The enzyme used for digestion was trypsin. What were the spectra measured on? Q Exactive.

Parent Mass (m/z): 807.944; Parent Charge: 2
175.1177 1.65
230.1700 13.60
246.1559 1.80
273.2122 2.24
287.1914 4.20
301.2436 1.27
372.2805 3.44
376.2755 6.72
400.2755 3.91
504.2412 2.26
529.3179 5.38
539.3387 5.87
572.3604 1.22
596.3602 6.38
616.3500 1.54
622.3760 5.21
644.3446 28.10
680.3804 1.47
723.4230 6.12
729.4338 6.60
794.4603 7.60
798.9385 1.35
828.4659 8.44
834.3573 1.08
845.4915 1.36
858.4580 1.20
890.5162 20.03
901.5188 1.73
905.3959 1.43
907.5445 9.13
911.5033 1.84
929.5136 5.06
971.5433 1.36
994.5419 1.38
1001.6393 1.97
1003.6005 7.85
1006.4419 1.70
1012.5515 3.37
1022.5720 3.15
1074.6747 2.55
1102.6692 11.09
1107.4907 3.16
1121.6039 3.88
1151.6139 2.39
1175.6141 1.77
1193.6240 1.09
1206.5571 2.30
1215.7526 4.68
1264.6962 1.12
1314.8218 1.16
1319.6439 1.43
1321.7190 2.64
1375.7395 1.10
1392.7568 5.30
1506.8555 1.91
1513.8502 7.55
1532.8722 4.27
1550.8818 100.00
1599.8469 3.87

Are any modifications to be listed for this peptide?
Yes. Mods: a TMT 6/10/11-plex tag on the N-terminus, oxidation on M8 and a TMT 6/10/11-plex tag on K10.

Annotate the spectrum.
644.3446 b4, 230.1700 cleaved tag, 907.5445 y6-CH4SO, 828.4659 b6, 794.4603 y5-CH4SO, 376.2755 y1, 723.4230 y4-CH4SO, 539.3387 y2, 529.3179 b3, 622.3760 y3-CH4SO, 929.5136 b7, 287.1914 b1, 400.2755 b2, 372.2805 a2, 1012.5515 b8-CH4SO, 1022.5720 y7-CH4SO, 1151.6139 y8-CH4SO, 911.5033 b7-H2O, 1175.6141 b9-CH4SO, 901.5188 a7, 616.3500 a4, 971.5433 y6, 798.9385 prec-H2O²⁺, 858.4580 y5, 1264.6962 y9-CH4SO

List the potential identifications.
  [TMT6plex]-GLEDIATM[Oxidation]YK[TMT6plex]	99%

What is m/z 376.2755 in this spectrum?
Peak m/z 376.2755 -> y1: the last residue (K), charge 1+.

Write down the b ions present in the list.
b1, b2, b3, b4, b6 and b7.

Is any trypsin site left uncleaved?
No site was missed.

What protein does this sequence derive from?
Catabolite control protein A (ccpA, P67655), residues 81 to 90.